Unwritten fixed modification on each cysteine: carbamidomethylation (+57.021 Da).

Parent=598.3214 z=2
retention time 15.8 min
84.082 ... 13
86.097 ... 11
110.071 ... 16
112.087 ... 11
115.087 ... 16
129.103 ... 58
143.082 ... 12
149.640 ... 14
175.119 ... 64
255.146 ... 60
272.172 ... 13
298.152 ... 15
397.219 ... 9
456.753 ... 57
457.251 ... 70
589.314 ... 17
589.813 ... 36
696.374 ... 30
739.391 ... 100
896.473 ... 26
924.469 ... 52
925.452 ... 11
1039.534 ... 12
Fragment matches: y1 +R = 175.119, y2 +P = 272.172, y7 = 739.391, b2 +AA = 143.082, b5 +TGR = 457.251, b8 +PAA = 696.374, b9 2+ +P = 397.219, b10 +M = 924.469, y2-NH3 = 255.146, a2 = 115.087, a10 = 896.473, parent-H2O 2+ = 589.314, parent-NH3 2+ = 589.813, imm(R-NH3) = 112.087
Putative peptide: AATGRPAAPMPR - high, 99%
Molecular formula: C50H86N18O14S
Mass error: -0.8 ppm
Intensity explained: 71%
Cleavages seen: 6 of 11
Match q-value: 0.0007
Taxon: Frankia alni
Measured neutral mass: 1194.628 Da

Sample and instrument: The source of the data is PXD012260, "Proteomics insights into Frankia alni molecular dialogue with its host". In terms of species, the sample is from Frankia alni ACN14a. Experimental condition: strain: ACN14a. The proteins were cleaved with trypsin. The measurements were made on Q Exactive.